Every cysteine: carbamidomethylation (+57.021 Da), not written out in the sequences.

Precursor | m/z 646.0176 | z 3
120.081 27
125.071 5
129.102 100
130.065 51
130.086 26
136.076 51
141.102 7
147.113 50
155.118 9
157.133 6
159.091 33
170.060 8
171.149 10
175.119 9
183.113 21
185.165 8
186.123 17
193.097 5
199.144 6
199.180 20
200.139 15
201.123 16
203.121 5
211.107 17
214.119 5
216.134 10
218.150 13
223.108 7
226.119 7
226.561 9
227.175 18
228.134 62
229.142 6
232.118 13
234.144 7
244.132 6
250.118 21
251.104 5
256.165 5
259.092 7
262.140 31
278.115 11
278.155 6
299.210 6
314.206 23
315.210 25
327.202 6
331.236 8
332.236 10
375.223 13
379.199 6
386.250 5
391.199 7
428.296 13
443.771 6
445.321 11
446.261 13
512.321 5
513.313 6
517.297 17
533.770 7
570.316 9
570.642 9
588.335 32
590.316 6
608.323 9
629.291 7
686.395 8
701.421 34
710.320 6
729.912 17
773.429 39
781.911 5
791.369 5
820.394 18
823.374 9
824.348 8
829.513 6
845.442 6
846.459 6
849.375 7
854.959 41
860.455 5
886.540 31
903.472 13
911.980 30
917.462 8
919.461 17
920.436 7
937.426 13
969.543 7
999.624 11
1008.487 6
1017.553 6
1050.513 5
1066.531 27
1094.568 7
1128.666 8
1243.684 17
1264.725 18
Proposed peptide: INYSSKDEIGKLAAALDK
Probability correct: 0.99
Mods: none
Molecular formula: C85H142N22O29
Mass error: -0.2 ppm
Share of listed intensity explained: 55%
Protein: Methyl-accepting chemotaxis protein (Ferpe_0218, H9UA26)
Protein positions: 329-346
Species: Fervidobacterium pennivorans
Neutral mass: 1935.031 Da
Assigned peaks:
- 129.102: y(1)-H2O
- 130.086: y(1)-NH3
- 136.076: Y immonium
- 147.113: y(1)
- 186.123: GK internal
- 200.139: a(2)
- 211.107: b(2)-NH3
- 214.119: AAA internal
- 216.134: SK internal
- 223.108: YS-CO internal
- 228.134: b(2)
- 244.132: y(2)-H2O
- 250.118: NY-CO internal
- 251.104: YS internal
- 256.165: LAA internal
- 262.140: y(2)
- 278.115: NY internal
- 299.210: IGK internal
- 327.202: LAAA internal
- 375.223: y(3)
- 391.199: b(3)
- 443.771: y(9)²⁺
- 446.261: y(4)
- 517.297: y(5)
- 588.335: y(6)
- 608.323: y(17)³⁺
- 686.395: y(13)²⁺
- 701.421: y(7)
- 729.912: y(14)²⁺
- 773.429: y(15)²⁺
- 829.513: y(8)
- 854.959: y(16)²⁺
- 886.540: y(9)
- 903.472: y(17)-NH3²⁺
- 911.980: y(17)²⁺
- 937.426: b(8)
- 999.624: y(10)
- 1050.513: b(9)
- 1128.666: y(11)
- 1243.684: y(12)

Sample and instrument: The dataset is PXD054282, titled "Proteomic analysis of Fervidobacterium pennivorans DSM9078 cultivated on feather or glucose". organism=Fervidobacterium pennivorans DSM 9078. Sample conditions: strain: DSM 9078; genome: CP003260. The proteins were cleaved with trypsin. Instrument | Orbitrap Exploris 480.